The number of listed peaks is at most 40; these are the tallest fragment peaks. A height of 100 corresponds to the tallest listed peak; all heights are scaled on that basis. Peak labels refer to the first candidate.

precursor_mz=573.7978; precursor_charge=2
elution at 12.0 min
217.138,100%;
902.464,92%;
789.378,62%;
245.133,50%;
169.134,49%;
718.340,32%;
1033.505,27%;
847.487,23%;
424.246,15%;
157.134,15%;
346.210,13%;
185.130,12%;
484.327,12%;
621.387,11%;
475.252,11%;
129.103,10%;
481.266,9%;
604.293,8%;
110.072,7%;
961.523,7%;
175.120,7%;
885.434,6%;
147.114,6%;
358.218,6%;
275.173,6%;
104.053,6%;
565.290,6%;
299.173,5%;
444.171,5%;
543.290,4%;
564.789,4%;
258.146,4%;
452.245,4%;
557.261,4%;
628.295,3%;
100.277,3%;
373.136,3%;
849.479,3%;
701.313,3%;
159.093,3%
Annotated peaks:
104.053 → Imm-M
129.103 → y1-18
147.114 → y1
217.138 → a2
245.133 → b2
258.146 → y2-17
275.173 → y2
346.210 → y3
358.218 → b3
373.136 → internal-NEE
444.171 → internal-ANEE
475.252 → y4
564.789 → p-18^2
565.290 → p-17^2
604.293 → y5
701.313 → y6-17
718.340 → y6
789.378 → y7
885.434 → y8-17
902.464 → y8
1033.505 → y9
Best candidate: IMLANEEAQK
Estimated confidence: confident
Error: +5.2 ppm
Intensity explained: 70%
Cleavages seen: 9 of 9
Taxon: Acididesulfobacillus acetoxydans
Neutral mass: 1145.581 Da
Stretches of unproven order: none
Probably mixed in: ALNPEHPVLR, charge 2, m/z 573.33; its peaks: y1 175.120, b2 185.130, b3 299.173, y4 484.327, y5 621.387, y7 847.487, y8 961.523

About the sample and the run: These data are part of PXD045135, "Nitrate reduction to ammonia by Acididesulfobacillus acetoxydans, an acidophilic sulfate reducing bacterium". Organism(s): Acididesulfobacillus acetoxydans. Experimental condition: strain: DSM 29876; material: cells; medium: anoxic basal medium with glycerol and yeast extract; time: mid-exponential phase; treatment: nitrate as electron acceptor (20 mM nitrate). Proteins were subjected to digestion with trypsin. The spectra come from Orbitrap Exploris 480, and fragmentation was by HCD.